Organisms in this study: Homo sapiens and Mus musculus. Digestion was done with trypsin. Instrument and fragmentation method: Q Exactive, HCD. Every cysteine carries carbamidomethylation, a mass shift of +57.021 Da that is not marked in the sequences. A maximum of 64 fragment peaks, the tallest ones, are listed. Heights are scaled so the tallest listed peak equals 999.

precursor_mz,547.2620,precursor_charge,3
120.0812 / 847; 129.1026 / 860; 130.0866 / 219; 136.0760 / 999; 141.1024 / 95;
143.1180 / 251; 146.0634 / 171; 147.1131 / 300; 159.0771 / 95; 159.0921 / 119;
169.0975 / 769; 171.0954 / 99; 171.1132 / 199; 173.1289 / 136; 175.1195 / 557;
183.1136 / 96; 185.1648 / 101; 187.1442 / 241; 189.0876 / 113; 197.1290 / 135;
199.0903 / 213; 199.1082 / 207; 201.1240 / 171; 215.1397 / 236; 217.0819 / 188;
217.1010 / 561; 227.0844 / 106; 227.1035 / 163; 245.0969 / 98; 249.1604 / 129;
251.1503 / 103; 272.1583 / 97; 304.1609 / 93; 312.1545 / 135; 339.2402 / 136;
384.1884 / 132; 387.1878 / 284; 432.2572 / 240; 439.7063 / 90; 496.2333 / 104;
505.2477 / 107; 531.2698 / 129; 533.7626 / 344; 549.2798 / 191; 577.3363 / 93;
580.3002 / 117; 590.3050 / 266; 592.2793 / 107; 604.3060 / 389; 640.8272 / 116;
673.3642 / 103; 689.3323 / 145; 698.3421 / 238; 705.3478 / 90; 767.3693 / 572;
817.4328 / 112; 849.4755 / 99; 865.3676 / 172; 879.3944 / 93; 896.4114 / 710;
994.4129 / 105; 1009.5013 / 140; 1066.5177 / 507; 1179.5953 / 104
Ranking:
1) (+42.01)-AMDTLGIEYGDKER	75%
Assigned peaks: immonium Y 136.0760; internal LG-CO 143.1180; internal LG 171.1132; y1 175.1195; internal TL-CO 187.1442; internal DT-CO 189.0876; internal TL-H2O 197.1290; internal TL 215.1397; internal DT 217.0819; a2 217.1010; b2-H2O 227.0844; b2 245.0969; internal TLG 272.1583; y2 304.1609; y6^2 384.1884; internal DTLG 387.1878; y3 432.2572; y7-H2O^2 439.7063; y8^2 505.2477; y9^2 533.7626; y10^2 590.3050; y5 604.3060; y11^2 640.8272; y12-H2O^2 689.3323; y12^2 698.3421; y6 767.3693; y7 896.4114; y8 1009.5013; y9 1066.5177; y10 1179.5953